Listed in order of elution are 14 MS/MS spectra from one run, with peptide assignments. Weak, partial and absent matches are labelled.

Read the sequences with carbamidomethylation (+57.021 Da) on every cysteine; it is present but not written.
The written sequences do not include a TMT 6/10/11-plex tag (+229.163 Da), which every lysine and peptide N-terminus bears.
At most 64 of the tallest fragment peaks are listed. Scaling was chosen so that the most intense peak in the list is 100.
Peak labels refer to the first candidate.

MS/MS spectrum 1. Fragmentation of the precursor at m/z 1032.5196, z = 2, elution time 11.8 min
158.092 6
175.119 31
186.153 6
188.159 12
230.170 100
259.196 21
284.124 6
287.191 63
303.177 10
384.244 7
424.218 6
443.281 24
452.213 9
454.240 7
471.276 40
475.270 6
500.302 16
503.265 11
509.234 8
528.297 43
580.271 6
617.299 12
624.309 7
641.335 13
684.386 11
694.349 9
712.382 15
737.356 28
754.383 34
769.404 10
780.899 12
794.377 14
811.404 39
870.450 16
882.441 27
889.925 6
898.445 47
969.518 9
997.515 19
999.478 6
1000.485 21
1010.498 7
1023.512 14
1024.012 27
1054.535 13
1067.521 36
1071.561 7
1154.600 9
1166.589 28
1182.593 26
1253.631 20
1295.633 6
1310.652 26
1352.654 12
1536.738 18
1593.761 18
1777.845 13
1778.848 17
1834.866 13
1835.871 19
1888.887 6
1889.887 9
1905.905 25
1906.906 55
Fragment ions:
y1-NH3 158.092
y1 175.119
cleaved tag 230.170
a1 259.196
b1 287.191
y3 303.177
b2 384.244
a3 443.281
int(P[Oxidation]PGP[Oxidation]A) 452.213
b3 471.276
a4 500.302
int(P[Oxidation]PGP[Oxidation]AG) 509.234
b4 528.297
y7-NH3 624.309
y7 641.335
a6 684.386
b6 712.382
y8-NH3 737.356
y8 754.383
b7 769.404
y9-NH3 794.377
y9 811.404
a8 870.450
y10 882.441
b8 898.445
a9 969.518
b9 997.515
y11 1010.498
precursor-H2O++ 1023.512
precursor-NH3++ 1024.012
b10 1054.535
y12 1067.521
a11 1154.600
y13 1166.589
b11 1182.593
b12 1253.631
y14 1295.633
b13 1310.652
y15 1352.654
y17 1536.738
y18 1593.761
y20 1777.845
y20 13C 1778.848
Putative IDs: {"GPSGPSGEVGQAGP[Oxidation]PGP[Oxidation]AGAR": 0.60, "GPSGPSGEVGQAGPP[Oxidation]GP[Oxidation]AGAR": 0.10, "GPSGPSGEVGQAGP[Oxidation]P[Oxidation]GPAGAR": 0.05, "other": 0.25}
The doubt is over which residue is modified.

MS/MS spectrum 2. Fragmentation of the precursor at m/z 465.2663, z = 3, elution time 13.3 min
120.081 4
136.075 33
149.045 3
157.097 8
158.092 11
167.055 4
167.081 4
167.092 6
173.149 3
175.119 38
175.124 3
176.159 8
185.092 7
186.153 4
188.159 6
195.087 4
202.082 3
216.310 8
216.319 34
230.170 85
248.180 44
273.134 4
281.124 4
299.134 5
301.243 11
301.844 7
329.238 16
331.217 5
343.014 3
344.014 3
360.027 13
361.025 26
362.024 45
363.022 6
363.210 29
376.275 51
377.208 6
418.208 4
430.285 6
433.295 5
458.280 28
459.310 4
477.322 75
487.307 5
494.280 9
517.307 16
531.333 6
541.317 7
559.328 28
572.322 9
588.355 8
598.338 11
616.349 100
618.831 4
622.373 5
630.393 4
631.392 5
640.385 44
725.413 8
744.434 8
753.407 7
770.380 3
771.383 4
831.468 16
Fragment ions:
imm Y 136.075
int(GH-CO) 167.092
int(GH) 195.087
cleaved tag 230.170
a1 301.243
b1 329.238
y1 376.275
b5++ 377.208
a2 430.285
b2 458.280
y2-H2O 459.310
y2 477.322
a3 531.333
b3-H2O 541.317
b3 559.328
a4 588.355
b4-H2O 598.338
b4 616.349
y3-H2O 622.373
y3 640.385
a5 725.413
b5 753.407
Putative IDs: {"VETGHYTK selected as M+1": 0.90}
Cleavages seen: 7 of 7

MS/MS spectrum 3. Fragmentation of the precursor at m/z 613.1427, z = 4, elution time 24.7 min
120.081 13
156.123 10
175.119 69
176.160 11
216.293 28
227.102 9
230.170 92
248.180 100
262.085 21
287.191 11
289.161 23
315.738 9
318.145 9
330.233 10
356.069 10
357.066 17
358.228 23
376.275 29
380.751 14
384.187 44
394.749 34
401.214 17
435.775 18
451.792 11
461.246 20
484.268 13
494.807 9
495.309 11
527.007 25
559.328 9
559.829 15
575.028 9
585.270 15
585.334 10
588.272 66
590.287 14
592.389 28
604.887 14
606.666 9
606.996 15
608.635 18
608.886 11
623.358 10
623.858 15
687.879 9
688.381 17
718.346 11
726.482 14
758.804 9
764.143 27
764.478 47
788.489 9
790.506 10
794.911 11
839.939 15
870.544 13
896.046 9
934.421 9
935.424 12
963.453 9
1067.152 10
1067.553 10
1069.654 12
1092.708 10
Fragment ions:
y1 175.119
cleaved tag 230.170
b4++ 435.775
y10+++ 527.007
b10+++ 575.028
precursor-NH3++++ 608.635
precursor-NH3++++ 13C 608.886
y4 726.482
b4 870.544
y12++ 896.046
y8 1092.708
Putative IDs: {"AKPDEKPVGLPPKR selected as M+1": 0.40, "other": 0.60}

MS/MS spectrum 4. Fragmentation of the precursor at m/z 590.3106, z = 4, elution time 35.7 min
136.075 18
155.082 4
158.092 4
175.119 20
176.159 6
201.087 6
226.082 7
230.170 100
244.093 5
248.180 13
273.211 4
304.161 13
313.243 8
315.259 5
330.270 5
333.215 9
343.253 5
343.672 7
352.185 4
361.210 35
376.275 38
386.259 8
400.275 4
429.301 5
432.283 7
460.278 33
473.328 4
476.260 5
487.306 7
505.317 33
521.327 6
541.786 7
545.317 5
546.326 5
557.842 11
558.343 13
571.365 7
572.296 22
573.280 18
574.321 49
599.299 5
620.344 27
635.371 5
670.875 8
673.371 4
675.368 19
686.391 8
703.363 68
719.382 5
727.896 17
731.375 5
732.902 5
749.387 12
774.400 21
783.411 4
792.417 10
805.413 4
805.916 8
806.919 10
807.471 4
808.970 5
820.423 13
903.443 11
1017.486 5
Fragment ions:
imm Y 136.075
int(EA) 201.087
int(NE-H2O) 226.082
cleaved tag 230.170
int(NE) 244.093
a1 333.215
b1 361.210
y1 376.275
int(KA) 429.301
a2 432.283
b2 460.278
y2-H2O 487.306
y2 505.317
int(YK) 521.327
a3 546.326
int(KAE) 558.343
b3 574.321
y3 620.344
int(NYK) 635.371
y7++ 670.875
int(KAED) 673.371
a4 675.368
b4 703.363
y8-NH3++ 719.382
y8++ 727.896
y4-H2O 731.375
y4 749.387
b5 774.400
y9-H2O++ 783.411
y9++ 792.417
y5 820.423
b6 903.443
b7 1017.486
Putative IDs: {"MVNEAENYKAEDEK selected as M+1": 0.99}
Cleavages seen: 12 of 13

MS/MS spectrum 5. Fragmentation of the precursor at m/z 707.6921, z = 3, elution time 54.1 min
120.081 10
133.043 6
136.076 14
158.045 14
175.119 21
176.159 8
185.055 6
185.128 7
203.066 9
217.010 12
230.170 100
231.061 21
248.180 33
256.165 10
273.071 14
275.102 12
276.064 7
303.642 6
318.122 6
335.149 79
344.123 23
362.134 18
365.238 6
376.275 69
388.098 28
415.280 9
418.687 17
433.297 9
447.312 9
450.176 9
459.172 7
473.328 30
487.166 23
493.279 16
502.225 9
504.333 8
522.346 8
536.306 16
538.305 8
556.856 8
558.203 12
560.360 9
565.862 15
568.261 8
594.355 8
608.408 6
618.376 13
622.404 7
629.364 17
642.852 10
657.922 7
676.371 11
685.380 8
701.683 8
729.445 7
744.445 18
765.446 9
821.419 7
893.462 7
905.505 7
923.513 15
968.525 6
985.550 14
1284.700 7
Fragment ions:
imm C(cam) 133.043
y1 175.119
cleaved tag 230.170
y4++ 303.642
y2-NH3 318.122
y2 335.149
y6++ 418.687
y3 450.176
b6++ 493.279
int(DTER) 502.225
y9++ 568.261
b9++ 642.852
precursor-NH3+++ 701.683
b13++ 893.462
b6-NH3 968.525
b6 985.550
b9 1284.700
Putative IDs: {"IRELEDALDTERDCR selected as M+1": 0.90}
Cleavages seen: 6 of 14

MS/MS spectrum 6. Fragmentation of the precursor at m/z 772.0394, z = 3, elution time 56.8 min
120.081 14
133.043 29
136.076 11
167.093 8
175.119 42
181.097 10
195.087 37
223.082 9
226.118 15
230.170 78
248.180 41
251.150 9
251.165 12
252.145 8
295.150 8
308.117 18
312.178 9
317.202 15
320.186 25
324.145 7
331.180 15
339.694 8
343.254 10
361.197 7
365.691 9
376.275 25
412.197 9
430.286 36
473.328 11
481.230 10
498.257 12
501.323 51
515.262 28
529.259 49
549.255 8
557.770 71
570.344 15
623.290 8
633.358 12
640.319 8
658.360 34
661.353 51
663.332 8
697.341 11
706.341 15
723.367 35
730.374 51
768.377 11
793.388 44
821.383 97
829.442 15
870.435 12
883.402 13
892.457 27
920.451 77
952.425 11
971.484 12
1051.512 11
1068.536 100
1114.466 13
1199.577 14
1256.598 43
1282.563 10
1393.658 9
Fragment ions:
imm F 120.081
imm C(cam) 133.043
int(HG-CO) 167.093
y1 175.119
int(HG) 195.087
int(PQ) 226.118
cleaved tag 230.170
y2-NH3 295.150
y2 312.178
b1 317.202
int(WH) 324.145
int(PQW) 412.197
b2 430.286
a3 473.328
y3-NH3 481.230
y3 498.257
b3 501.323
b7++ 529.259
int(PQWH) 549.255
b8++ 557.770
b9++ 623.290
a4 633.358
b4 661.353
y5-NH3 706.341
y5 723.367
a5 793.388
b5 821.383
y6 870.435
a6 892.457
b6 920.451
y7 971.484
y8-NH3 1051.512
y8 1068.536
y9 1199.577
y10 1256.598
y11 1393.658
Putative IDs: {"SIACCVHGMPTFPQWHR selected as M+1": 0.99}
Cleavages seen: 15 of 16

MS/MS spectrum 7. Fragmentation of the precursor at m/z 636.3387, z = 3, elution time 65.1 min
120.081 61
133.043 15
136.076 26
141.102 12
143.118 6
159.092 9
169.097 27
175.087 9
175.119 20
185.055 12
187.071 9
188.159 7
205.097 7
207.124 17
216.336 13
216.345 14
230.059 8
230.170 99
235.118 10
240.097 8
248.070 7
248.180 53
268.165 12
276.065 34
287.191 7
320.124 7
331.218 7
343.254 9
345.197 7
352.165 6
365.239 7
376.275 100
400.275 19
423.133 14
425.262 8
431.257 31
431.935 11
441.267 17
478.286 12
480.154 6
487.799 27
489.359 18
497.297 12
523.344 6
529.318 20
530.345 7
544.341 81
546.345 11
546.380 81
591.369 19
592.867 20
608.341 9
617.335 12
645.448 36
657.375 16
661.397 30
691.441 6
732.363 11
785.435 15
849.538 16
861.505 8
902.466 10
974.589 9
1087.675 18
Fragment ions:
imm F 120.081
y1 175.119
cleaved tag 230.170
b1 287.191
b2 400.275
b3 529.318
y6 617.335
b4 657.375
y7 732.363
b5 785.435
y9 902.466
Putative IDs: {"GLEQQFAGLDLNGASR selected as M+2": 0.90}
Cleavages seen: 9 of 15

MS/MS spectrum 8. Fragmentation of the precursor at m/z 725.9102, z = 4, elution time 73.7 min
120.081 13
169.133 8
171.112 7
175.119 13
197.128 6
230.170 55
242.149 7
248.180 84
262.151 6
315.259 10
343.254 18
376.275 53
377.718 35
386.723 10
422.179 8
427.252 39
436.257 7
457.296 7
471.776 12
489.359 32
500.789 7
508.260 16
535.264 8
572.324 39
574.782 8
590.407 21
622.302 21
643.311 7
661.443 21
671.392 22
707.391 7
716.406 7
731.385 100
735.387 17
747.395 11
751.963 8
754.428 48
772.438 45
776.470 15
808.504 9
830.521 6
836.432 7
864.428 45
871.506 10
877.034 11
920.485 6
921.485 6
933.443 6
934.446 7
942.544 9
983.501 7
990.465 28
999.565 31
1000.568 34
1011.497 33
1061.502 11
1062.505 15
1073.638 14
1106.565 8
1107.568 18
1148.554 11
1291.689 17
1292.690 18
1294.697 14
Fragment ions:
imm F 120.081
y1 175.119
cleaved tag 230.170
b2 508.260
b7++ 574.782
b3 622.302
b8++ 643.311
a4 707.391
b4 735.387
a5 836.432
b5 864.428
a6 983.501
b6 1011.497
b7 1148.554
Putative IDs: {"YDNLEFHHLSIPSLDATLKAR selected as M+2": 0.75, "other": 0.25}

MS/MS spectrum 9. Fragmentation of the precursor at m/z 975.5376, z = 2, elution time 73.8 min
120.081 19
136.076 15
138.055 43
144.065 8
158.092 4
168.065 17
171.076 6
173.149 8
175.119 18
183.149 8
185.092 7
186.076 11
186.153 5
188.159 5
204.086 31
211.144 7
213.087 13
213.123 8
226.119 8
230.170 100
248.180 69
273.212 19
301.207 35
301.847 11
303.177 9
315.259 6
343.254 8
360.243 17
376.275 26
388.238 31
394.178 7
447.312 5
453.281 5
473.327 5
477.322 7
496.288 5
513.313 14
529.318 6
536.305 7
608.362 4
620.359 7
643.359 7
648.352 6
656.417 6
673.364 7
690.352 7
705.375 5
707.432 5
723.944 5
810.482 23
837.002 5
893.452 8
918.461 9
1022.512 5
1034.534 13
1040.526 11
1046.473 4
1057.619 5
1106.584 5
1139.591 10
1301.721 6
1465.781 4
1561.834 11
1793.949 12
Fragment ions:
imm F 120.081
imm Y 136.076
y1-NH3 158.092
y1 175.119
cleaved tag 230.170
a1 273.212
b1 301.207
y3 303.177
a2 360.243
b2 388.238
y5-NH3 496.288
y5 513.313
a4 620.359
b4 648.352
b5 705.375
y8 810.482
b7 893.452
b8-H2O 1022.512
b8 1040.526
b9 1139.591
y13 1301.721
y15 1561.834
Putative IDs: {"ASPYGSTFVPSLPLAGR selected as M+1": 0.99}
Cleavages seen: 10 of 16

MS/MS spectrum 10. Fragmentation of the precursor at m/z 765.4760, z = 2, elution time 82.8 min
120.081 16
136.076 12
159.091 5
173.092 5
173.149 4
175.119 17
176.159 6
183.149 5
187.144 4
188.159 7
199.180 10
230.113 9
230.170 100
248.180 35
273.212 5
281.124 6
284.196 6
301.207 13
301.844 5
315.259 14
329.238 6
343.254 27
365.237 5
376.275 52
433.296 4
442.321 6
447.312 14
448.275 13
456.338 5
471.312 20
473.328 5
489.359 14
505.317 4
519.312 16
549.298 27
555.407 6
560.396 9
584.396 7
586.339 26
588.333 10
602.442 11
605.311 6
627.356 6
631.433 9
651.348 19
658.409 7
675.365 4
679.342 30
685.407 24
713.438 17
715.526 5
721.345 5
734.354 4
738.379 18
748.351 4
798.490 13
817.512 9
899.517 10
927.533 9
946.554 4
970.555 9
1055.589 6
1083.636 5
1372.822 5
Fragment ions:
imm W 159.091
cleaved tag 230.170
a1 315.259
b1 343.254
y1 376.275
y2 447.312
b2 471.312
y3 560.396
b3 584.396
y4 631.433
b4 713.438
y5 817.512
b5 899.517
y6 946.554
b6 970.555
b7 1083.636
Putative IDs: {"LQLEWALAK": 0.99}
Mass error: -0.6 ppm; Cleavages seen: 8 of 8

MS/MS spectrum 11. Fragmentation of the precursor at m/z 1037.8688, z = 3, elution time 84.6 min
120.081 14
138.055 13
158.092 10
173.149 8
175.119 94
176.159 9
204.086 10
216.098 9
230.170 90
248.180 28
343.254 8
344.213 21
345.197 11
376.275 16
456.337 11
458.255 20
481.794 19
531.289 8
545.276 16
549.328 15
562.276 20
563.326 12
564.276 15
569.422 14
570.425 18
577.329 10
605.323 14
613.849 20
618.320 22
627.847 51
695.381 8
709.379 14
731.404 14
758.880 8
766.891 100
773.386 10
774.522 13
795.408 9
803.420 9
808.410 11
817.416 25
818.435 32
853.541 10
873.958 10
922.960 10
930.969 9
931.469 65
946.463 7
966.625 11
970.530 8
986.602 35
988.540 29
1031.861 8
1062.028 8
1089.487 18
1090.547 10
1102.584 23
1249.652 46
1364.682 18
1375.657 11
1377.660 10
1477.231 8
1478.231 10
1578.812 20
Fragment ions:
imm F 120.081
y1-NH3 158.092
y1 175.119
int(SQ) 216.098
cleaved tag 230.170
b1 344.213
b2 458.255
b4++ 481.794
y4 531.289
b5++ 563.326
a3 577.329
b3 605.323
y5 618.320
b6++ 627.847
b7++ 709.379
y6 731.404
b8++ 766.891
b9-H2O++ 808.410
b9++ 817.416
y7 818.435
b10++ 873.958
b11-NH3++ 922.960
b11++ 931.469
y9-H2O 970.530
y9 988.540
precursor-NH3+++ 1031.861
b13++ 1062.028
b14++ 1090.547
y10 1102.584
y11 1249.652
y12 1364.682
y14 1578.812
Putative IDs: {"NNFKYEYDTLDFNGLSISQLDR selected as M+1": 0.99}
Cleavages seen: 19 of 21

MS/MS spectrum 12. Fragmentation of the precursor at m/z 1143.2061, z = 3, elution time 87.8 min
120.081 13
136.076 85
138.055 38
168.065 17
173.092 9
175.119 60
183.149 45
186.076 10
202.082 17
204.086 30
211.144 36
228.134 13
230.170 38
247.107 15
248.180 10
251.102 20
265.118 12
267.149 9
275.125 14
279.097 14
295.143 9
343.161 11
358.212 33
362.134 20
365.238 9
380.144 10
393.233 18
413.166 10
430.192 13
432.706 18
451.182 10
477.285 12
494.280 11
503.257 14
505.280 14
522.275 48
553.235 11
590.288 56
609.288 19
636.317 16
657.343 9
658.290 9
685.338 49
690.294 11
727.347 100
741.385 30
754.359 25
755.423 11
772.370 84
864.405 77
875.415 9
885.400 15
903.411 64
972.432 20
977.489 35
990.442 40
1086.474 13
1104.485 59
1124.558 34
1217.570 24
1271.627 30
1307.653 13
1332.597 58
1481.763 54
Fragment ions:
imm F 120.081
imm Y 136.076
int(TA) 173.092
y1 175.119
int(PI-CO) 183.149
int(SN) 202.082
int(PI) 211.144
int(NL) 228.134
cleaved tag 230.170
int(YT-H2O) 247.107
int(YS) 251.102
int(YT) 265.118
int(FF-CO) 267.149
int(HH) 275.125
int(DY) 279.097
int(FF) 295.143
int(NLD) 343.161
int(PIF) 358.212
int(EYS-H2O) 362.134
a1 365.238
int(EYS) 380.144
b1 393.233
int(SNLD) 430.192
y7++ 432.706
int(DYTA) 451.182
a2 494.280
y4 503.257
int(PIFF) 505.280
b2 522.275
y5 590.288
y10++ 636.317
a3 657.343
b3 685.338
y6 727.347
y12++ 741.385
b4-H2O 754.359
int(PIFFLH) 755.423
b4 772.370
y7 864.405
a5 875.415
b5-H2O 885.400
b5 903.411
b6-H2O 972.432
y8 977.489
b6 990.442
b7-H2O 1086.474
b7 1104.485
y9 1124.558
b8 1217.570
y10 1271.627
b9 1332.597
y12 1481.763
Putative IDs: {"YEYSMSNLDYTAYDPIFFLHHSNVDR selected as M+1": 0.99}
Cleavages seen: 18 of 25

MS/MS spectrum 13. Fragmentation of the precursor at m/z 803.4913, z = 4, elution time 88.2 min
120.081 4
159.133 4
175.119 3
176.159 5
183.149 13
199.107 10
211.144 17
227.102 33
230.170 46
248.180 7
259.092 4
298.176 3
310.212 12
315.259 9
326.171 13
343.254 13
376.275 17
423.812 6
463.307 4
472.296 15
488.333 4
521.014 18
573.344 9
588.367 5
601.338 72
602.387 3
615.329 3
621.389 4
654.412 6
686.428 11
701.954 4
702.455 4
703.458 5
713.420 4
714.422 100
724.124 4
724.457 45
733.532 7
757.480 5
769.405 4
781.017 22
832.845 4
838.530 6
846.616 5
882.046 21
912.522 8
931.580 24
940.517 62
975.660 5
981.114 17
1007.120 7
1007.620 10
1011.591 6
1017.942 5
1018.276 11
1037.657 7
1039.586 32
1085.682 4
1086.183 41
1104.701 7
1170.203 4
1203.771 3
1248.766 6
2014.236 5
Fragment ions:
int(IP-CO) 183.149
int(PE-CO) 199.107
int(IP) 211.144
int(PE) 227.102
cleaved tag 230.170
int(EE) 259.092
int(VPL) 310.212
a1 315.259
int(PEV) 326.171
b1 343.254
y1 376.275
y3++ 423.812
b2 472.296
y4++ 488.333
y7+++ 521.014
a3 573.344
y9+++ 588.367
b3 601.338
y6++ 602.387
y10+++ 621.389
y11+++ 654.412
a4 686.428
b4 714.422
y13+++ 724.457
y2 733.532
y14+++ 757.480
y7++ 781.017
y16+++ 832.845
y8++ 838.530
y3 846.616
y9++ 882.046
a6 912.522
y10++ 931.580
b6 940.517
y4 975.660
y11++ 981.114
a7 1011.591
y12++ 1037.657
b7 1039.586
y13++ 1086.183
y5 1104.701
y6 1203.771
y16++ 1248.766
Putative IDs: {"IEEIPEVPLVVSDKVEEIKK selected as M+1": 0.99}
Cleavages seen: 18 of 19

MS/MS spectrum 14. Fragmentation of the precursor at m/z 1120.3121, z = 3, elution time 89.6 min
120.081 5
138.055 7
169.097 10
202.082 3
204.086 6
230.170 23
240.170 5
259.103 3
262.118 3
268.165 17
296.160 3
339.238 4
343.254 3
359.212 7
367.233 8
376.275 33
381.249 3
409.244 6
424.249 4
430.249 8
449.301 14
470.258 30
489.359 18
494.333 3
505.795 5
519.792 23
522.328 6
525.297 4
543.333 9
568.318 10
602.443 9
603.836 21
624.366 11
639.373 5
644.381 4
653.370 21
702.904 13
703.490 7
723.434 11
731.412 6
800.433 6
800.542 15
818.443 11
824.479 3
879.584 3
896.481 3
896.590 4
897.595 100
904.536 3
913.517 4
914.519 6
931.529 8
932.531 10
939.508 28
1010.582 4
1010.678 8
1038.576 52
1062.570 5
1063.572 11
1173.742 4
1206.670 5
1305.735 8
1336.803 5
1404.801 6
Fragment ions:
imm F 120.081
int(PA) 169.097
int(NS) 202.082
cleaved tag 230.170
int(NSG) 259.103
int(FN) 262.118
int(VPA) 268.165
int(PPT) 296.160
int(VPAV) 367.233
y1 376.275
int(IPPT) 409.244
b2 424.249
y6++ 449.301
b7++ 470.258
y2 489.359
b8++ 519.792
int(PPTII) 522.328
b3 525.297
b9++ 568.318
y3 602.443
b10++ 603.836
b4 624.366
b11++ 653.370
b12++ 702.904
y4 703.490
b5 723.434
y5 800.542
b6 824.479
y6-H2O 879.584
b16-H2O++ 896.481
y6 897.595
b7 939.508
a8 1010.582
y7 1010.678
b8 1038.576
y8 1173.742
b10 1206.670
b11 1305.735
y9 1336.803
b12 1404.801
Putative IDs: {"GHTVVTDVPAVVFNSGLVYYIPPTIIK selected as M+1": 0.95}
Cleavages seen: 20 of 26

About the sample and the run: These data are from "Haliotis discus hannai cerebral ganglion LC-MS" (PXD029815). Sample source (organism): Haliotis discus hannai. Ganglia lysed in urea/SDS buffer, trypsin digested, desalted, TMT 10-plex labelled, high-pH C18 fractionated into 10 fractions; EASY-nLC 1200 with Q Exactive HF-X, positive DDA, top-40 HCD. Recorded for this sample: run type: fraction series; material: cerebral ganglion; time of day: 00:00 (group D) and 12:00 (group L) mixed in TMT set. Digestion protease: trypsin. Fragmented by HCD.